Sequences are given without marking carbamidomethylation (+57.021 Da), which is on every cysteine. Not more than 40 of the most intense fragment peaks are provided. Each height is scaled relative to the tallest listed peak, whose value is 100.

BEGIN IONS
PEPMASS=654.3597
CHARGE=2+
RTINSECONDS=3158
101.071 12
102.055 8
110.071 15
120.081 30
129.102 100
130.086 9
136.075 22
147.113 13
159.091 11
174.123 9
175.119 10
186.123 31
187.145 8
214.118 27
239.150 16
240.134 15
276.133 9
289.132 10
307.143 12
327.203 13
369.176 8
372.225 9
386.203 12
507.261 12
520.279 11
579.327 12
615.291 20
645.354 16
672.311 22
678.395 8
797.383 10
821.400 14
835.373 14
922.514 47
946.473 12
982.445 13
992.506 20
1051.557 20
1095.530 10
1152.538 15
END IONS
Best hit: QKEPFVFASVR (very high, 99%)
Mods: none
Monoisotopic mass: 1306.7034 Da
Precursor error: +1.1 ppm
Explained intensity: 32%
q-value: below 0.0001
Protein: Neurochondrin (NCDN, Q9UBB6)
Position in protein: 387-397
Measured neutral mass: 1306.705 Da
Residues the ladder does not order: Q1-K2, P4-F5, F7-V10
Peak labels:
101.071	a1
102.055	Imm-E
120.081	Imm-F
175.119	y1
239.150	b2-H2O
240.134	b2-NH3
369.176	b3-NH3
386.203	b3
579.327	y5
645.354	prec-H2O(2+)
678.395	y6
922.514	y8
1051.557	y9

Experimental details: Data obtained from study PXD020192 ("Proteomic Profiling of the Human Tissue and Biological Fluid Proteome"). The biological material was derived from Homo sapiens. The sample: material: frontal cortex; clinical group: normal. Proteolytic enzyme: trypsin. The mass spectrometer used was Q Exactive HF, with HCD as the fragmentation method.